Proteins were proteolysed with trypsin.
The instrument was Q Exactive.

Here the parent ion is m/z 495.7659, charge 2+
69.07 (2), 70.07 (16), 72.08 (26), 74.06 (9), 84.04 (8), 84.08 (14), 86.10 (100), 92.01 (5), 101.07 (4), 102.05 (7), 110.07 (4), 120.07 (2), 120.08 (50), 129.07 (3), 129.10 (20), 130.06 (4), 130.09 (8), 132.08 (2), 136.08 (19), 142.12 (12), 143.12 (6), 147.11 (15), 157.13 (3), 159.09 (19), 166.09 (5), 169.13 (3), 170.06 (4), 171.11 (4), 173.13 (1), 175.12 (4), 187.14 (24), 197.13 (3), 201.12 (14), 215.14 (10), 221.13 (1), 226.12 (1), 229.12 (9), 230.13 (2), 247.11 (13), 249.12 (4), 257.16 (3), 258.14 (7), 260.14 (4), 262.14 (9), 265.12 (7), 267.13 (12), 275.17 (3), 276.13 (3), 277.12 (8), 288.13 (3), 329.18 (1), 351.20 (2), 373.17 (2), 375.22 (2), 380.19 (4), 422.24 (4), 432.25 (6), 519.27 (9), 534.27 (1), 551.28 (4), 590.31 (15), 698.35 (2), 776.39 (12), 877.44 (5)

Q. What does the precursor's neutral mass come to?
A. The value is 989.517 Da, the product of (m/z − 1.00728) and 2.

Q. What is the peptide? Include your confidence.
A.
1) ITWASGLDK (very high)

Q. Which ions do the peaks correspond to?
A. 74.06 is imm(T); 84.08 is imm(K-NH3); 86.10 is imm(L/I); 129.10 is y1-H2O; 130.09 is y1-NH3; 143.12 is internal-GL-CO; 147.11 is y1; 159.09 is imm(W); 171.11 is internal-GL; 187.14 is a2; 197.13 is b2-H2O; 201.12 is internal-LD-CO; 215.14 is b2; 229.12 is internal-LD; 258.14 is internal-SGL; 260.14 is y5²⁺; 262.14 is y2; 288.13 is internal-TW; 329.18 is internal-ASGL; 373.17 is internal-SGLD; 375.22 is y3; 380.19 is y7-NH3²⁺; 432.25 is y4; 519.27 is y5; 590.31 is y6; 776.39 is y7; 877.44 is y8